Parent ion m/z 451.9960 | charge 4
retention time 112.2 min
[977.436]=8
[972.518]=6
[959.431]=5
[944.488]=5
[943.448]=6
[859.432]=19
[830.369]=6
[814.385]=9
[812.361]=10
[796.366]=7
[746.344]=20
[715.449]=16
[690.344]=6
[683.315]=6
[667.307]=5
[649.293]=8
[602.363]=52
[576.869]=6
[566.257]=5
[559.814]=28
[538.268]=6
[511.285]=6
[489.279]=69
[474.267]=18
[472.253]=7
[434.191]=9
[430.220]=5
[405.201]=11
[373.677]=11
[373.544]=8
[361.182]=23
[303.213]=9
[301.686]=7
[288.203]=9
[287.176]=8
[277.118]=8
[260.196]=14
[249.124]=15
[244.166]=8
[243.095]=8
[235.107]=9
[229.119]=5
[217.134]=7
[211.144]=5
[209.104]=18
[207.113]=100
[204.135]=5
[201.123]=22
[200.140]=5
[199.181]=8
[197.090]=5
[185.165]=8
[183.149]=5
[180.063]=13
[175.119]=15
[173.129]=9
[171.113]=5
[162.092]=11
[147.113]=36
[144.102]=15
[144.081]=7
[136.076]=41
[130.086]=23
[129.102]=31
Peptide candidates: {"FEDIHATYLLLGERK": "99%"}
PTMs: none; Theoretical neutral mass: 1803.9519 Da; Error: +1.6 ppm; Share of listed intensity explained: 38%; Cleavages seen: 8 of 14; From protein: Serine/threonine-protein kinase par-1 (par-1, Q9TW45); Position in protein: 471-485; Organism: Caenorhabditis elegans; Measured neutral mass: 1803.955 Da
Annotated peaks:
  489.279 y4+
  602.363 y5+
  136.076 imm. Y
  147.113 y1+
  129.102 y1-H2O+
  130.086 y1-NH3+
  715.449 y6+
  249.124 a2+
  303.213 y2+
  814.385 b7+
  977.436 b8+
  277.118 b2+
  301.686 y5++
  796.366 b7-H2O+
  472.253 y4-NH3+
  959.431 b8-H2O+

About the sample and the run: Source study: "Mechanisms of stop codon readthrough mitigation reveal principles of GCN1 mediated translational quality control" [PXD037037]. The study covers Caenorhabditis elegans and Homo sapiens. Protease used: trypsin. The peptide ions were fragmented by HCD; the mass spectrometer was Q Exactive HF.